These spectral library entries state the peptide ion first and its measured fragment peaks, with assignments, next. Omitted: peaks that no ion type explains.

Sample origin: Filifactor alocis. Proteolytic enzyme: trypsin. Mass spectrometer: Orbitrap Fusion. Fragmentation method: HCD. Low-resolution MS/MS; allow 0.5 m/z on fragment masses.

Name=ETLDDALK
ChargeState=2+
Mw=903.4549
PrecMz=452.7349
m/e	INTENSITY	Ion
147.07	255	y1
203.12	48	a2
213.03	106	b2-H2O
230.95	68	b2
260.11	149	y2
331.14	229	y3
337.65	56	y6++
344.03	129	b3
441.27	55	b4-H2O
446.24	378	y4
544.29	50	y5-NH3
556.14	78	b5-H2O
561.23	1000	y5
562.29	293	y5 iso1
656.38	54	y6-H2O
674.33	456	y6
675.35	219	y6 iso1
775.41	71	y7
Posterior probability: 0.99

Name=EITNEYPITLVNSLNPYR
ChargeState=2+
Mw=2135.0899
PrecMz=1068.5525
m/e	INTENSITY	Ion
175.08	43	y1
215.05	72	a2
243.12	34	b2
435.10	152	y3
440.24	32	b4-H2O
441.18	34	b4-NH3
458.22	50	b4
549.14	81	y4
569.26	162	b5-H2O
587.17	195	b5
588.18	86	b5 iso1
722.33	27	a6
732.17	44	b6-H2O
733.30	61	b6-NH3
749.37	61	y6
750.31	91	b6
863.27	168	y7
864.41	73	y7 iso1
962.43	163	y8
963.44	80	y8 iso1
1075.38	83	y9
1076.53	52	y9 iso1
1159.47	31	y10-NH3
1176.56	228	y10
1177.51	115	y10 iso1
1289.56	77	y11
1386.60	1000	y12
1549.78	146	y13
1550.66	166	y13 iso1
Posterior probability: 0.99